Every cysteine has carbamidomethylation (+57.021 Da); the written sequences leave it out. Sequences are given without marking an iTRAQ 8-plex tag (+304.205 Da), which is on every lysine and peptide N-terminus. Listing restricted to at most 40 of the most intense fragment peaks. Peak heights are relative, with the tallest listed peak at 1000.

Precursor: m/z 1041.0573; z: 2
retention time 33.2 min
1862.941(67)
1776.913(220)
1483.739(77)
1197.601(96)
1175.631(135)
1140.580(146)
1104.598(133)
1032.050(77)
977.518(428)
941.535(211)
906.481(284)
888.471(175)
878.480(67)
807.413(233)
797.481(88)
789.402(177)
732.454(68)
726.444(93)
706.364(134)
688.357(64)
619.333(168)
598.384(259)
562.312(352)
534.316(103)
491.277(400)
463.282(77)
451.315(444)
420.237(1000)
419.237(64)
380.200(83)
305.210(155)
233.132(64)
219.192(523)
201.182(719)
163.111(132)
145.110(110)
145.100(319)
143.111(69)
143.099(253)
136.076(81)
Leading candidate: DAAGSTVAYGSAQFK - 0.99
Formula: C78[13C]14H145N23[15N]2O29; Matched intensity: 68%; From protein: Uncharacterized protein (C7M84_009146, A0A3R7M492); Protein positions: 124-138; Measured neutral mass: 2080.100 Da; Order taken from the database: none
Interpreted peaks: 451.315 (y1); 598.384 (y2); 726.444 (y3); 797.481 (y4); 941.535 (y6); 1104.598 (y7); 1175.631 (y8); 420.237 (b1); 491.277 (b2); 562.312 (b3); 619.333 (b4); 706.364 (b5); 807.413 (b6); 906.481 (b7); 977.518 (b8); 1140.580 (b9); 1197.601 (b10); 1483.739 (b13); 688.357 (b5-H2O); 789.402 (b6-H2O); 888.471 (b7-H2O); 463.282 (a2); 534.316 (a3); 878.480 (a7); 1032.050 (prec-H2O^2); 136.076 (imm(Y)); 305.210 (tag ion)

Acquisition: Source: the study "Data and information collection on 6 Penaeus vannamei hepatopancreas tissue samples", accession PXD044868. organism=Penaeus vannamei. Recorded for this sample: material: hepatopancreas; treatment: white spot syndrome virus infection; time: 12 h post infection. Proteins were proteolysed with trypsin. Run on Q Exactive HF.